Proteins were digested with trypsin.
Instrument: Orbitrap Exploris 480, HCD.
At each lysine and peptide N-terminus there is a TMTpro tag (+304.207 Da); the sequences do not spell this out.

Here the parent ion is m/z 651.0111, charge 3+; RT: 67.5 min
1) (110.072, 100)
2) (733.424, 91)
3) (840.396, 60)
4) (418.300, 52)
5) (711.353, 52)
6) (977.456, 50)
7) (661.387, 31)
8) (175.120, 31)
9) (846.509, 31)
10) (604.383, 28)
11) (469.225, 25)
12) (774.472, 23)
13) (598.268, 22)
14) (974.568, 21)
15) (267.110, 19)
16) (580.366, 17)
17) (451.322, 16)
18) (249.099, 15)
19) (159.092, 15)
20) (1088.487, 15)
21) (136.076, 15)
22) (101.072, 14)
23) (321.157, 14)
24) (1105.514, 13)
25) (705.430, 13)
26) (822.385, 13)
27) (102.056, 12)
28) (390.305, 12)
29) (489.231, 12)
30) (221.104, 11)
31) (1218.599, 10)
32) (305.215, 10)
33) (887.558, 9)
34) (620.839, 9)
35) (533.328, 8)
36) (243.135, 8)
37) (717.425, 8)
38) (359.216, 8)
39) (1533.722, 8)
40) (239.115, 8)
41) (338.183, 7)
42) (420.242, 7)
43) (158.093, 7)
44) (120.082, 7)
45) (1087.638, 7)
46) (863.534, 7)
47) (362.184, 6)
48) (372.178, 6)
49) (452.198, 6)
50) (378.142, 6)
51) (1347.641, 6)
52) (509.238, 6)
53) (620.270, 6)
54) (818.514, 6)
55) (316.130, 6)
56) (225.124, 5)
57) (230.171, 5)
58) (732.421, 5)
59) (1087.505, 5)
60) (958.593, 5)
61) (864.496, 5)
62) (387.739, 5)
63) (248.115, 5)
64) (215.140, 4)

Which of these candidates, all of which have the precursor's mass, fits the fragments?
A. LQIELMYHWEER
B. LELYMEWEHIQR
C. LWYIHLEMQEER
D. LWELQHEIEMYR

D
Matches (b and y ions) = 3 for A, 3 for B, 5 for C and 18 for D.

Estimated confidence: 0.99
Peak identities: 101.072 is Imm-Q, 102.056 is Imm-E, 110.072 is Imm-H, 136.076 is Imm-Y, 158.093 is y1-NH3, 159.092 is Imm-W, 175.120 is y1, 215.140 is int. EL-CO, 225.124 is int. EL-H2O, 239.115 is int. HE-CO, 243.135 is int. EL, 249.099 is int. HE-H2O, 267.110 is int. HE, 305.215 is tag ion, 316.130 is int. WE, 321.157 is y2-NH3, 338.183 is y2, 372.178 is int. EIE, 390.305 is a1, 418.300 is b1, 452.198 is y3-NH3, 469.225 is y3, 489.231 is y7 2+, 509.238 is int. HEIE, 598.268 is y4, 604.383 is b2, 620.839 is b7 2+, 705.430 is a3, 711.353 is y5, 733.424 is b3, 818.514 is a4, 822.385 is y6-H2O, 840.396 is y6, 846.509 is b4, 974.568 is b5, 977.456 is y7, 1087.505 is y8-H2O, 1088.487 is y8-NH3, 1105.514 is y8, 1218.599 is y9, 1347.641 is y10, 1533.722 is y11
Another precursor seems to contribute: DLQILAEFHEK, charge 3, m/z 651.05; its peaks: 451.322 is y1, 533.328 is b2, 580.366 is y2, 661.387 is b3, 717.425 is y3, 774.472 is b4, 864.496 is y4, 887.558 is b5, 958.593 is b6, 1087.638 is b7